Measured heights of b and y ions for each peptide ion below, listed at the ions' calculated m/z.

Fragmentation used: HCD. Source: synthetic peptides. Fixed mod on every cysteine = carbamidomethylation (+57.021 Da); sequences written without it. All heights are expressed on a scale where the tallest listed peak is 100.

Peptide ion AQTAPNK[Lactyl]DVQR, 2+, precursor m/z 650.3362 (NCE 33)
mz[928.48]=100 "y7"
mz[1100.57]=36 "y9"
mz[464.75]=28 "y7++"
mz[200.10]=25 "b2"
mz[999.52]=22 "y8"
mz[301.15]=12 "b3"
mz[175.12]=8 "y1"
mz[402.25]=7 "y3"
mz[831.43]=7 "y6"
mz[517.27]=5 "y4"
mz[717.39]=4 "y5"
mz[500.26]=4 "y8++"
mz[303.18]=3 "y2"
mz[499.25]=2 "b9++"
mz[372.19]=1 "b4"
mz[416.22]=1 "y6++"

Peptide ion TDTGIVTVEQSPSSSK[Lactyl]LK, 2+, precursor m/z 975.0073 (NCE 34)
mz[818.46]=100 "y7"
mz[1362.71]=96 "y12"
mz[1162.59]=83 "y10"
mz[905.49]=63 "y8"
mz[1461.78]=56 "y13"
mz[375.15]=47 "b4"
mz[1261.66]=39 "y11"
mz[488.24]=37 "b5"
mz[1033.55]=27 "y9"
mz[217.08]=21 "b2"
mz[547.34]=18 "y4"
mz[147.11]=18 "y1"
mz[460.31]=16 "y3"
mz[634.38]=16 "y5"
mz[587.30]=16 "b6"
mz[318.13]=11 "b3"
mz[260.20]=10 "y2"

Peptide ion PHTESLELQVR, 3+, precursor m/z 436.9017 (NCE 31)
mz[515.33]=100 "y4"
mz[644.37]=77 "y5"
mz[175.12]=66 "y1"
mz[402.25]=60 "y3"
mz[235.12]=37 "b2"
mz[552.24]=34 "b5"
mz[274.19]=27 "y2"
mz[665.33]=21 "b6"
mz[258.17]=20 "y4++"
mz[794.37]=14 "b7"
mz[336.17]=6 "b3"
mz[233.11]=6 "b4++"
mz[397.69]=6 "b7++"
mz[465.21]=5 "b4"
mz[844.49]=2 "y7"
mz[518.26]=2 "b9++"
mz[118.06]=1 "b2++"
mz[1035.51]=1 "b9"
mz[201.63]=1 "y3++"

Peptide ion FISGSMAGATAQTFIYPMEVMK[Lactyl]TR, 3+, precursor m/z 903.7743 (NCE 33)
mz[1063.53]=100 "y8"
mz[1226.59]=42 "y9"
mz[966.47]=19 "y7"
mz[835.43]=18 "y6"
mz[1339.67]=15 "y10"
mz[175.12]=14 "y1"
mz[706.39]=14 "y5"
mz[261.16]=12 "b2"
mz[607.32]=12 "y4"
mz[532.27]=12 "y8++"
mz[476.28]=6 "y3"
mz[1486.74]=5 "y11"
mz[613.80]=5 "y9++"
mz[670.34]=3 "y10++"
mz[348.19]=3 "b3"
mz[623.29]=3 "b6"
mz[276.17]=3 "y2"
mz[1587.79]=3 "y12"
mz[794.40]=3 "y12++"
mz[994.47]=3 "b11"
mz[923.43]=3 "b10"
mz[694.32]=3 "b7"
mz[304.17]=3 "y4++"
mz[1122.52]=2 "b12"

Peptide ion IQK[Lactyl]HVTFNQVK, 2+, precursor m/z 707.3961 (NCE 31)
mz[736.40]=100 "y6"
mz[972.53]=90 "y8"
mz[147.11]=81 "y1"
mz[442.27]=76 "b3"
mz[835.47]=74 "y7"
mz[1172.64]=65 "y9"
mz[586.82]=63 "y9++"
mz[242.15]=54 "b2"
mz[246.18]=40 "y2"
mz[678.39]=40 "b5"
mz[579.32]=37 "b4"
mz[584.81]=32 "b9++"
mz[1168.61]=30 "b9"
mz[488.28]=27 "y4"
mz[650.85]=23 "y10++"
mz[486.77]=20 "y8++"
mz[1040.55]=19 "b8"
mz[635.35]=19 "y5"
mz[520.78]=13 "b8++"
mz[779.44]=13 "b6"
mz[1267.68]=12 "b10"
mz[374.24]=10 "y3"
mz[926.51]=6 "b7"
mz[390.22]=3 "b6++"
mz[463.76]=2 "b7++"
mz[1300.70]=1 "y10"
mz[318.18]=1 "y5++"

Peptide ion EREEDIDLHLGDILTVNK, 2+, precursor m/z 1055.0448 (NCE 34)
mz[711.83]=100 "b12++"
mz[887.37]=72 "b7"
mz[1422.65]=37 "b12"
mz[261.16]=31 "y2"
mz[768.37]=27 "b13++"
mz[1000.46]=26 "b8"
mz[659.26]=22 "b5"
mz[1137.52]=22 "b9"
mz[569.26]=21 "b9++"
mz[824.91]=19 "b14++"
mz[461.27]=18 "y4"
mz[147.11]=16 "y1"
mz[625.80]=14 "b10++"
mz[574.36]=11 "y5"
mz[360.22]=11 "y3"
mz[654.31]=10 "b11++"
mz[1222.72]=9 "y11"
mz[859.49]=8 "y8"
mz[772.35]=7 "b6"
mz[981.99]=7 "b17++"
mz[687.44]=6 "y6"

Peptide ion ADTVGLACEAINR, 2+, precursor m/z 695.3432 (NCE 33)
mz[1003.50]=100 "y9"
mz[833.39]=58 "y7"
mz[762.36]=31 "y6"
mz[288.12]=25 "b3"
mz[946.48]=20 "y8"
mz[473.28]=11 "y4"
mz[1102.57]=10 "y10"
mz[602.33]=9 "y5"
mz[175.12]=7 "y1"
mz[289.16]=7 "y2"
mz[187.07]=6 "b2"
mz[402.25]=6 "y3"
mz[444.21]=2 "b5"
mz[1203.61]=2 "y11"
mz[557.29]=2 "b6"
mz[387.19]=1 "b4"
mz[417.20]=1 "y7++"
mz[628.33]=1 "b7"
mz[381.68]=1 "y6++"
mz[551.79]=1 "y10++"
mz[988.44]=1 "b10"
mz[502.25]=1 "y9++"

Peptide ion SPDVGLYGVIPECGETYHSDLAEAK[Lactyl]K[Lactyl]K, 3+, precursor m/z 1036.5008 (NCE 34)
mz[300.12]=100 "b3"
mz[347.23]=49 "y2"
mz[1133.60]=34 "y9"
mz[1270.66]=30 "y10"
mz[456.21]=28 "b5"
mz[569.29]=26 "b6"
mz[399.19]=24 "b4"
mz[547.34]=23 "y3"
mz[618.38]=23 "y4"
mz[931.55]=18 "y7"
mz[185.09]=17 "b2"
mz[818.46]=16 "y6"
mz[888.45]=14 "b9"
mz[1433.73]=12 "y11"
mz[1462.21]=12 "y25++"
mz[747.42]=12 "y5"
mz[1046.57]=10 "y8"
mz[147.11]=10 "y1"
mz[1720.84]=9 "y14"
mz[1534.77]=8 "y12"
mz[732.36]=8 "b7"
mz[789.38]=8 "b8"
mz[635.84]=5 "y10++"
mz[1001.53]=5 "b10"
mz[860.92]=2 "y14++"
mz[1355.16]=2 "y23++"
mz[1188.57]=2 "y20++"

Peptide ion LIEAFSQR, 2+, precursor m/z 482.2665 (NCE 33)
mz[737.36]=100 "y6"
mz[175.12]=34 "y1"
mz[608.32]=32 "y5"
mz[227.18]=15 "b2"
mz[537.28]=14 "y4"
mz[850.44]=10 "y7"
mz[303.18]=3 "y2"
mz[356.22]=3 "b3"
mz[369.18]=1 "y6++"
mz[269.14]=1 "y4++"

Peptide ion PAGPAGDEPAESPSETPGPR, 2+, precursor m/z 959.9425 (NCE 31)
mz[175.12]=100 "y1"
mz[566.26]=40 "b7"
mz[840.42]=38 "y8"
mz[927.45]=32 "y9"
mz[169.10]=26 "b2"
mz[451.23]=25 "b6"
mz[226.12]=24 "b3"
mz[1224.59]=24 "y12"
mz[695.30]=22 "b8"
mz[1127.53]=15 "y11"
mz[272.17]=15 "y2"
mz[992.43]=12 "b11"
mz[527.29]=10 "y5"
mz[394.21]=9 "b5"
mz[798.86]=9 "y16++"
mz[847.39]=9 "y17++"
mz[656.34]=5 "y6"
mz[1353.63]=4 "y13"
mz[677.32]=2 "y13++"

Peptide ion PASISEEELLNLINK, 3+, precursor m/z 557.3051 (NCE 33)
mz[147.11]=100 "y1"
mz[956.46]=64 "b9"
mz[261.16]=58 "y2"
mz[714.45]=37 "y6"
mz[601.37]=34 "y5"
mz[456.25]=31 "b5"
mz[843.37]=27 "b8"
mz[169.10]=26 "b2"
mz[256.13]=24 "b3"
mz[369.21]=21 "b4"
mz[374.24]=19 "y3"
mz[956.58]=16 "y8"
mz[487.32]=13 "y4"

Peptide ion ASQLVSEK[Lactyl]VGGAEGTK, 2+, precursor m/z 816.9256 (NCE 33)
mz[1134.56]=100 "y11"
mz[619.30]=50 "y7"
mz[1233.63]=44 "y12"
mz[287.14]=35 "b3"
mz[400.22]=31 "b4"
mz[718.37]=28 "y8"
mz[918.49]=23 "y9"
mz[1047.53]=16 "y10"
mz[1346.72]=12 "y13"
mz[434.22]=11 "y4"
mz[562.28]=10 "y6"
mz[305.18]=10 "y3"
mz[147.11]=7 "y1"
mz[505.26]=7 "y5"
mz[499.29]=7 "b5"
mz[248.16]=4 "y2"
mz[915.48]=3 "b8"
mz[159.08]=3 "b2"
mz[1328.67]=2 "b13"
mz[586.32]=1 "b6"

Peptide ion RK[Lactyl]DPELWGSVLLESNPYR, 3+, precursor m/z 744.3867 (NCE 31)
mz[811.43]=100 "b6"
mz[175.12]=97 "y1"
mz[765.35]=75 "y6"
mz[878.44]=74 "y7"
mz[991.52]=68 "y8"
mz[698.35]=56 "b5"
mz[472.25]=42 "b3"
mz[636.31]=34 "y5"
mz[499.26]=34 "b7++"
mz[549.28]=32 "y4"
mz[677.36]=32 "b11++"
mz[589.31]=29 "y10++"
mz[406.22]=15 "b6++"
mz[527.77]=15 "b8++"
mz[1234.64]=13 "y11"
mz[1090.59]=11 "y9"
mz[1353.72]=11 "b11"
mz[496.26]=7 "y8++"
mz[1141.56]=5 "b9"
mz[435.24]=3 "y3"
mz[285.16]=3 "b4++"

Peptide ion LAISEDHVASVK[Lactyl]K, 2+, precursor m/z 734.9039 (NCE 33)
mz[1171.60]=100 "y10"
mz[347.23]=93 "y2"
mz[185.13]=69 "b2"
mz[604.37]=68 "y5"
mz[586.30]=67 "y10++"
mz[642.84]=65 "y11++"
mz[955.52]=43 "y8"
mz[147.11]=41 "y1"
mz[840.49]=41 "y7"
mz[865.44]=38 "b8"
mz[533.33]=35 "y4"
mz[678.36]=35 "y12++"
mz[766.37]=32 "b7"
mz[703.43]=32 "y6"
mz[1084.56]=26 "y9"
mz[936.48]=22 "b9"
mz[1023.51]=20 "b10"
mz[1284.68]=19 "y11"
mz[1122.58]=14 "b11"
mz[298.21]=13 "b3"
mz[1322.70]=12 "b12"
mz[446.30]=10 "y3"
mz[478.26]=9 "y8++"
mz[420.75]=8 "y7++"
mz[385.24]=8 "b4"
mz[542.79]=6 "y9++"
mz[629.31]=5 "b6"
mz[1355.72]=5 "y12"